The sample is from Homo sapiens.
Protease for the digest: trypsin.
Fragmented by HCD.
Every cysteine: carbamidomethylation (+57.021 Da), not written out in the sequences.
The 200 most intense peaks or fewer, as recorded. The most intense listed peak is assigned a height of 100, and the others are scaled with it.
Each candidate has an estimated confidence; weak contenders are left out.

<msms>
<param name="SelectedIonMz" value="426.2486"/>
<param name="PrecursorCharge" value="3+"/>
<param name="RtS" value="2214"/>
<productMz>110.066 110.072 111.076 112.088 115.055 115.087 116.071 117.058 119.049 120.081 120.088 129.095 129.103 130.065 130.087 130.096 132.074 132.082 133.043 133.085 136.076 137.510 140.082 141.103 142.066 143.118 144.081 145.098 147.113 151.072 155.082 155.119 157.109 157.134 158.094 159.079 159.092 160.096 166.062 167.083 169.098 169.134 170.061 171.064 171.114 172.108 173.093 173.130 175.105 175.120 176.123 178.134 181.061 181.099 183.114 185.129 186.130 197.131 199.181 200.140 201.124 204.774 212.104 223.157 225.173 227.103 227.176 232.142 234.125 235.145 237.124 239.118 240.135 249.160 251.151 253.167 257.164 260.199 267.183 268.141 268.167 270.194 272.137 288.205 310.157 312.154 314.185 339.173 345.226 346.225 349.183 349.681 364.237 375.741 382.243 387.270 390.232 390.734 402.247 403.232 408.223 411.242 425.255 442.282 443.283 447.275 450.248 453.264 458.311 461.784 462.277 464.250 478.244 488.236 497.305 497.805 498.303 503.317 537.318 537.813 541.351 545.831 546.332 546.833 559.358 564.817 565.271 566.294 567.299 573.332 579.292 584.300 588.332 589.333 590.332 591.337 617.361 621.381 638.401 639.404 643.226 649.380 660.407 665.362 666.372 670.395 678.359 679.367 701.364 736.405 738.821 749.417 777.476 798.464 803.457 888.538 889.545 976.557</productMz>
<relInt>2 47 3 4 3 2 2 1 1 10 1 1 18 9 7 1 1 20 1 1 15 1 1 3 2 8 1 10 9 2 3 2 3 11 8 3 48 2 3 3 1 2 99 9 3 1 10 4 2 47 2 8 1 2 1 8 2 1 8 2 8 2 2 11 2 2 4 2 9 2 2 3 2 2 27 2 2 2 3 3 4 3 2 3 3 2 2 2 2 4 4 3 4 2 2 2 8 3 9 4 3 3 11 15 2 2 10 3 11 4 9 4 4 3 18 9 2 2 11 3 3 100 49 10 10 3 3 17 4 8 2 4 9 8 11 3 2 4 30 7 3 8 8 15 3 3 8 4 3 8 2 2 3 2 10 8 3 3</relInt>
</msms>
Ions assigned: 112.09 imm. R-NH3; 157.11 y1-H2O; 158.09 y1-NH3; 159.09 imm. W; 160.10 imm. W isotope; 175.12 y1; 176.12 y1 isotope; 268.17 internal PGI; 270.19 y2-H2O; 288.21 y2; 345.23 y3; 442.28 y4; 443.28 y4 isotope; 461.78 y8 2+; 497.31 y9 2+; 497.81 y9 2+ isotope; 498.30 y9 2+ 2nd isotope; 537.32 y10-NH3 2+; 541.35 y5; 545.83 y10 2+; 546.33 y10 2+ isotope; 546.83 y10 2+ 2nd isotope; 621.38 y6-NH3; 638.40 y6; 639.40 y6 isotope; 649.38 internal PAQRPV; 777.48 y7-NH3
Possible peptides:
1. WPAQRPVPGIR (prob. 0.99)
Elemental formula: C59H93N19O13; Precursor error: +3.1 ppm; Protein match: Leucine-rich repeat and fibronectin type III domain-containing protein 1 (LRFN1, Q9P244); Species: Homo sapiens; Precursor neutral mass: 1275.724 Da